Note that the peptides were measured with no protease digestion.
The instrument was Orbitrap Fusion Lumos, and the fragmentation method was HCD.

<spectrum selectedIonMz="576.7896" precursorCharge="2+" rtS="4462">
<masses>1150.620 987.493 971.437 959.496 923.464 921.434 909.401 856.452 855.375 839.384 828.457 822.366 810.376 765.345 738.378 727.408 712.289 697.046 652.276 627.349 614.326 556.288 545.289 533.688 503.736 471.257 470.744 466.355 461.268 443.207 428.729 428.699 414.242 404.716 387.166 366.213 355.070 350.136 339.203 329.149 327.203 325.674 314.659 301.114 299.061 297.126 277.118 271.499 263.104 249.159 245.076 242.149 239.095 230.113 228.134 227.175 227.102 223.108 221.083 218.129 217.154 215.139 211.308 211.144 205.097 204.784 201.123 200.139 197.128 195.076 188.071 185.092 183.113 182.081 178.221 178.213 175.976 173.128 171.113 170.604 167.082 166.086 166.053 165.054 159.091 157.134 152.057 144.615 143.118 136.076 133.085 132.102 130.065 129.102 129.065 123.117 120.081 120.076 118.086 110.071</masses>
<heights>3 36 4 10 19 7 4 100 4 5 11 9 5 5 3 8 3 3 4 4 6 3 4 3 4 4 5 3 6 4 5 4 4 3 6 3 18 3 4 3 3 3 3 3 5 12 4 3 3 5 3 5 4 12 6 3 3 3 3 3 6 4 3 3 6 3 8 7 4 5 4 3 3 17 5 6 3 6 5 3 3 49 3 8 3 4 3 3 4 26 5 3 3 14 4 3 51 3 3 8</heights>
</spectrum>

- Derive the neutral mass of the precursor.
  1151.565 Da; that is (m/z − 1.00728) times 2.

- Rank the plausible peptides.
  1. TQIRDLEMF (very strong)

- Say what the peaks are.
    166.086 y1
  297.126 y2
  810.376 y6
  923.464 y7
  230.113 b2
  614.326 b5
  727.408 b6
  856.452 b7
  428.729 b7^2+
  987.493 b8
  828.457 a7
  959.496 a8
  242.149 internal QI
  120.081 F immonium

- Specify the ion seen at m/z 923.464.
  m/z 923.464 is labelled y7, which refers to the last 7 residues (IRDLEMF), charge 1+.

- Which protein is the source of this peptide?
  RUN domain-containing protein 1 (RUNDC1, Q96C34), residues 272 to 280.

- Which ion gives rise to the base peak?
  m/z 856.452 is due to b7, that is, the first 7 residues (TQIRDLE), charge 1+.

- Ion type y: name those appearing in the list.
  y1, y2, y6 and y7.